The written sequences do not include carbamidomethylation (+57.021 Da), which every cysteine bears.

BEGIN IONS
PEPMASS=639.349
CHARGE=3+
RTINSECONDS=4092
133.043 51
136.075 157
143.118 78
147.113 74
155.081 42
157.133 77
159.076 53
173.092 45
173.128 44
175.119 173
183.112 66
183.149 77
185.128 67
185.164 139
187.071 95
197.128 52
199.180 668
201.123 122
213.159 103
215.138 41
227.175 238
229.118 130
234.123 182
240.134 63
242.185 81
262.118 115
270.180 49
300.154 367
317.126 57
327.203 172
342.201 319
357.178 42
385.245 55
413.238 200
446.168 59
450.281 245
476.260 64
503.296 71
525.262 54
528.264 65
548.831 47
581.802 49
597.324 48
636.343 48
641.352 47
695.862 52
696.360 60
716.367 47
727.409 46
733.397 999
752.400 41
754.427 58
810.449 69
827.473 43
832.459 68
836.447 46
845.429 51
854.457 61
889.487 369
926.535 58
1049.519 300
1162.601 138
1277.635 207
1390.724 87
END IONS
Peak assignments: y1 +R at 175.119, y3 +KF at 450.281, y5 +AD at 636.343, y6 +P at 733.397, y7 +V at 832.459, y8 +G at 889.487, y9 +C at 1049.519, y9^2 at 525.262, y10 +L at 1162.601, y10^2 at 581.802, y11 +D at 1277.635, y12 +L at 1390.724, y12^2 at 695.862, y13^2 +I at 752.400, y15^2 +DA at 845.429, b2 +LL at 227.175, b3 +D at 342.201, b4 +A at 413.238, b7 +ILD at 754.427, y6-NH3 at 716.367, a2 at 199.180, a4 at 385.245, int AI-CO at 157.133, int DA-CO at 159.076, int AI at 185.128, int DA at 187.071, int VP at 197.128, int LD-CO at 201.123, int LD at 229.118, int LDA at 300.154, int CGV at 317.126, int DLCG at 446.168, C(cam) immonium at 133.043, y12^2 iso1 at 696.360
Best match: LLDAILDLCGVPADKFR (99%)
PTMs: only the fixed ones; Elemental formula: C86H142N22O25S; Matched intensity: 72%; Protein match: Histidine--tRNA ligase, cytoplasmic (PTTT1_LOCUS33023, A0A8J9T006); Neutral mass: 1915.025 Da

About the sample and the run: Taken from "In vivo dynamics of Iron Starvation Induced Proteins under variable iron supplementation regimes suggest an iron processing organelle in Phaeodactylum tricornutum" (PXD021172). Species sampled: Phaeodactylum tricornutum. Experimental condition: material: cells. Proteolytic enzyme: trypsin. Note that the instrument was Q Exactive Plus.